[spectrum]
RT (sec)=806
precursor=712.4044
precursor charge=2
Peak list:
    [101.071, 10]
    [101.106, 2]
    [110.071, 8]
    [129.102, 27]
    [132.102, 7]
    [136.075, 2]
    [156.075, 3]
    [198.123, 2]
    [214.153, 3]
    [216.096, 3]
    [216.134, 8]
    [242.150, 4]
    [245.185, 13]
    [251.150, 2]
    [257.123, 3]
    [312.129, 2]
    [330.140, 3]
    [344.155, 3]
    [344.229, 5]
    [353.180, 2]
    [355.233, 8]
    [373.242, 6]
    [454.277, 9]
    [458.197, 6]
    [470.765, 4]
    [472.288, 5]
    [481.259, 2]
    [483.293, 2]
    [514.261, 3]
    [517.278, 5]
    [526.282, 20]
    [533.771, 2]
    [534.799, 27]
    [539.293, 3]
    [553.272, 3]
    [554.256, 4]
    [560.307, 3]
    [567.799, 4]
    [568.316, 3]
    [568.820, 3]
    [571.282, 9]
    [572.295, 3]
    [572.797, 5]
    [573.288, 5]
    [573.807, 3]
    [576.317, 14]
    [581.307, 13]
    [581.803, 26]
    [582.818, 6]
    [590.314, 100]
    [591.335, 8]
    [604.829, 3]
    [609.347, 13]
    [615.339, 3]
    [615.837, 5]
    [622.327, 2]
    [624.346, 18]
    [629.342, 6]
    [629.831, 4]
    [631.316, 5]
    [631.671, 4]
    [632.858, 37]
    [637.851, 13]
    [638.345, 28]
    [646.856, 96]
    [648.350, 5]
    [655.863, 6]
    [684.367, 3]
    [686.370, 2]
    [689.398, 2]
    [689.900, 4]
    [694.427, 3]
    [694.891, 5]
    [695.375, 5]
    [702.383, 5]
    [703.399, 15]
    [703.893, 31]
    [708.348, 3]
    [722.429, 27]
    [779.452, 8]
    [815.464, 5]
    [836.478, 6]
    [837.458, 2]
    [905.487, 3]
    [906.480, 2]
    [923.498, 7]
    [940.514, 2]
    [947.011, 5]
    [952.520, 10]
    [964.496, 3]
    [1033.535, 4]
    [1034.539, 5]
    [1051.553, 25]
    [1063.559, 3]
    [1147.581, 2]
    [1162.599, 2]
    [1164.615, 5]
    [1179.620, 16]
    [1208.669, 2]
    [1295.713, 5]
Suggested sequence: KSKQHLGGSQQLL [0.99]
Calculated monoisotopic mass: 1422.7943 Da
Share of listed intensity explained: 69%
Bonds covered: 12 of 12
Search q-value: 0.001
Neutral mass: 1422.794 Da
Specificity: one end was not made by the enzyme
Labelled peaks:
m/z 590.314: b11++
m/z 646.856: b12++
m/z 703.893: parent-NH3++
m/z 638.345: b12-NH3++
m/z 722.429: b6
m/z 581.803: b11-NH3++
m/z 1051.553: b10
m/z 526.282: b10++
m/z 1179.620: b11
m/z 703.399: parent-H2O++
m/z 637.851: b12-H2O++
m/z 609.347: b5
m/z 581.307: b11-H2O++
m/z 245.185: y2
m/z 101.071: imm. Q
m/z 952.520: y9
m/z 454.277: b4-H2O
m/z 355.233: y3-H2O
m/z 216.134: b2
m/z 591.335: b5-H2O
m/z 779.452: b7
m/z 110.071: imm. H
m/z 132.102: y1
m/z 923.498: b9
m/z 373.242: y3
m/z 836.478: b8
m/z 344.229: b3
m/z 517.278: b10-H2O++
m/z 648.350: y12++
m/z 472.288: b4
m/z 702.383: y7
m/z 815.464: y8
m/z 1295.713: y12
m/z 1034.539: b10-NH3
m/z 1033.535: b10-H2O
m/z 242.150: internal QL
m/z 684.367: y7-H2O
m/z 214.153: internal QL-CO
m/z 257.123: internal QQ
m/z 330.140: internal GGSQ
m/z 604.829: y11++
m/z 1063.559: y10-NH3
m/z 344.155: internal SQQ
m/z 216.096: internal SQ
m/z 905.487: b9-H2O
m/z 1208.669: y11
m/z 483.293: y4-H2O
m/z 251.150: internal HL
m/z 1162.599: b11-NH3
m/z 198.123: b2-H2O
m/z 101.106: a1
m/z 906.480: b9-NH3

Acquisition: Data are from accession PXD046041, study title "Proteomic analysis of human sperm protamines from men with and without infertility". Taxon: Homo sapiens. Recorded for this sample: material: sperm; extract: acid-extracted protamines, gel bands of protamine 1 and 2. The proteins had been digested by chymotrypsin. The spectra were recorded on Orbitrap Fusion Lumos.